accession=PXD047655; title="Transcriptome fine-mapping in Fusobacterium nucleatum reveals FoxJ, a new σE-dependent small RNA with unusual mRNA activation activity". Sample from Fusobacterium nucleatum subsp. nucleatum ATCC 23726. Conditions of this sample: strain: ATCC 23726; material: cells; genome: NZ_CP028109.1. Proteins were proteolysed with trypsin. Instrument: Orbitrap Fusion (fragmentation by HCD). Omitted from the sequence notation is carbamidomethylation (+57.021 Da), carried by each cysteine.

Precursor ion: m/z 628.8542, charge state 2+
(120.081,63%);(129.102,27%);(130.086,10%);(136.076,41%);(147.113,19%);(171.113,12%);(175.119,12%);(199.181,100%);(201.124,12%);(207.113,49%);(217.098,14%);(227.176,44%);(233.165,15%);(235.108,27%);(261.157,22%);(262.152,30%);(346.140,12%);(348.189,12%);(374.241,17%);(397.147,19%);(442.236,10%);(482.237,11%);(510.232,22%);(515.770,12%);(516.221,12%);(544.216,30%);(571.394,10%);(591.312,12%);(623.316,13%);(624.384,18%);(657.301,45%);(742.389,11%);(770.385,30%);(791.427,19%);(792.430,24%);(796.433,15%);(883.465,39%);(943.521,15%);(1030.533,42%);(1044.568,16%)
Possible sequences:
* ILFSGDHILNK - high, 99%
Modifications: none | Chemical formula: C58H93N15O16 | Mass error: +1.1 ppm | Backbone bonds with an ion: 8 of 10 | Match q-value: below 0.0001 | Protein match: Metallo-beta-lactamase domain protein (HMPREF0397_1738, D5REV3) | Protein positions: 183-193 | Residues whose order the peaks leave open: G5-D6
Annotation: imm(F) 120.081, y1-18 129.102, y1-17 130.086, y1 147.113, a2 199.181, internal-FS-28 207.113, internal-FS-18 217.098, b2 227.176, internal-FS 235.108, y2 261.157, b3 374.241, internal-SGDH 397.147, b8^2 442.236, y9^2 515.770, y5 624.384, a7 742.389, b7 770.385, y7 796.433, b8 883.465, y9 1030.533